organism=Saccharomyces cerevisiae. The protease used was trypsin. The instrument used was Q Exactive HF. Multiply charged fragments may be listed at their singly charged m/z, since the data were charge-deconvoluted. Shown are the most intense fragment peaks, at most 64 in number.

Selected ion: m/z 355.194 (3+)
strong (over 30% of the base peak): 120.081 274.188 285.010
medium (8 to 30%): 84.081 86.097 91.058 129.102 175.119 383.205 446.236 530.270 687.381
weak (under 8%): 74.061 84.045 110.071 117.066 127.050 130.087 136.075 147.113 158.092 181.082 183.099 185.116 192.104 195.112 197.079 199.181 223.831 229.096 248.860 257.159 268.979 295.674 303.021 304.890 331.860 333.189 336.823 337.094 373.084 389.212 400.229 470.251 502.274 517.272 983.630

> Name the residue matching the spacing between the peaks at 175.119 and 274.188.
It works out to 99.069, which fits valine (V) (residue mass 99.068).

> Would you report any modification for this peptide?
No modifications to list.

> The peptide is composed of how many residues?
9 residues.

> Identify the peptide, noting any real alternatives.
KRDFAGDVR (0.99)

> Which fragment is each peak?
175.119: y1, 274.188: y2, 389.212: y3, 195.112: y3++, 446.236: y4, 517.272: y5, 400.229: b3, 158.092: y1-NH3, 257.159: y2-NH3, 383.205: b3-NH3, 192.104: b3-NH3++, 530.270: b4-NH3, 84.081: imm. K-NH3, 120.081: imm. F